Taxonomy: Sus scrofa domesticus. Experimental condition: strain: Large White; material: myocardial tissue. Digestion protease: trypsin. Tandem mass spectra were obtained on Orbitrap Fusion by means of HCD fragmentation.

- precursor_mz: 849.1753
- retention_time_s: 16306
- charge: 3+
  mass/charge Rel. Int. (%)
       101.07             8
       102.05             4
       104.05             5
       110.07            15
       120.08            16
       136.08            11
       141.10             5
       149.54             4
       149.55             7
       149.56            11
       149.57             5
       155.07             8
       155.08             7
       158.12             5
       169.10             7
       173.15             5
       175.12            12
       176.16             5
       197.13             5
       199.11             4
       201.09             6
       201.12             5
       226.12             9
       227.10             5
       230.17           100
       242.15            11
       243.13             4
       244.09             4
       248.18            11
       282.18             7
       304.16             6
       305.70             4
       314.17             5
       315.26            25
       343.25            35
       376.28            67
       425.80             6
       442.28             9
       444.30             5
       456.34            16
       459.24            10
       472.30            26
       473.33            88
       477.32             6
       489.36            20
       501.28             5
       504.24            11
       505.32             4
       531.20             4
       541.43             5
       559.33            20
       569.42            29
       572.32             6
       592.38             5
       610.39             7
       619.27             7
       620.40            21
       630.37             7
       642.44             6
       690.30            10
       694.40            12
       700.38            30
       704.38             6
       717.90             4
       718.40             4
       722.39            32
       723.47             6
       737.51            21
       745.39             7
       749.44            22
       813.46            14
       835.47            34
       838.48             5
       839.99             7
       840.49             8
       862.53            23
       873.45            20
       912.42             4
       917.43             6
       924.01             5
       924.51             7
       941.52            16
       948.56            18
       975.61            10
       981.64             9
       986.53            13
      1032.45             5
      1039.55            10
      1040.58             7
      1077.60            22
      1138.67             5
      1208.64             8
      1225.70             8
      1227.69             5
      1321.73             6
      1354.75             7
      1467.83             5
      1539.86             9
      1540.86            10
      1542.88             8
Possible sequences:
1. [TMT6plex]-ILIPALMVTAENDLVLHPK[TMT6plex]: 99%
PTMs: a TMT 6/10/11-plex tag on the N-terminus and a TMT 6/10/11-plex tag on K19
Molecular formula: C112[13C]8H203N25[15N]2O30S
Monoisotopic mass: 2544.5119 Da
Mass error: -3.1 ppm
Matched intensity: 36%
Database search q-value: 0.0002
Neutral mass: 2544.504 Da
Stretches of unproven order: P4-A5, L6-M7, V8-V15
Annotated peaks:
mz,ion
102.05,imm. E
104.05,imm. M
110.07,imm. H
230.17,cleaved tag
282.18,internal IPA
305.70,y(3)^2+
315.26,a(1)
343.25,b(1)
376.28,y(1)
456.34,b(2)
473.33,y(2)
541.43,a(3)
569.42,b(3)
592.38,y(3)-H2O
610.39,y(3)
723.47,y(4)
737.51,b(5)
981.64,b(7)
Probably mixed in: [TMT6plex]-IESYIIEMLK[TMT6plex] (2+), giving b(2) 472.30, y(2) 489.36, b(3) 559.33, y(3) 620.40, b(4) 722.39, y(4) 749.44, b(5) 835.47, y(5) 862.53, b(6) 948.56, y(6) 975.61, b(7) 1077.60, y(7) 1138.67, b(8) 1208.64, y(8) 1225.70, b(9) 1321.73, y(9) 1354.75